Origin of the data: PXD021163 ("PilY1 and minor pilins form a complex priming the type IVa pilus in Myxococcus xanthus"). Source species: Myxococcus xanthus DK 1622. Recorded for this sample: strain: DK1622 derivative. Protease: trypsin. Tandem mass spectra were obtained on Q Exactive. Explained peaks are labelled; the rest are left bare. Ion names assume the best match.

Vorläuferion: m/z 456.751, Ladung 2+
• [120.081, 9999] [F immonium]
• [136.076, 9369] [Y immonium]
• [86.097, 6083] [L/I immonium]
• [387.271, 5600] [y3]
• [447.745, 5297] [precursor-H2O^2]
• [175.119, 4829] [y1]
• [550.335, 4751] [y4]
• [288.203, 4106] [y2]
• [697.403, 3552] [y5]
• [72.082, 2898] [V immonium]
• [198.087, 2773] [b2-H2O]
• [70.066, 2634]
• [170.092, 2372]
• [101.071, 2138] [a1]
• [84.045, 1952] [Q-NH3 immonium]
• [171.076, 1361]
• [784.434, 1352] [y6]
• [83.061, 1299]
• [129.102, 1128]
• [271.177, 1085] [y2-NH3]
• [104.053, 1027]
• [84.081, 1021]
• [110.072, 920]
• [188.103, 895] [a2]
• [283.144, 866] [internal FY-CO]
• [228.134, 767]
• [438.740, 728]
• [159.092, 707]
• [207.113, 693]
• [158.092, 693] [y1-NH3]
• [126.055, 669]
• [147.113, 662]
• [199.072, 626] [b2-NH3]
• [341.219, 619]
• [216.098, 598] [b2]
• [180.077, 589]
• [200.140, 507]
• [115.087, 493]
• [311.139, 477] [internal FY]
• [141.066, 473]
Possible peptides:
- QSFYVLR: confident
Elemental formula: C43H65N11O11; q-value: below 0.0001; Source protein: Transcriptional regulator, CarD family (MXAN_2627, Q1D927); Taxon: Myxococcus xanthus; Observed mass: 911.487 Da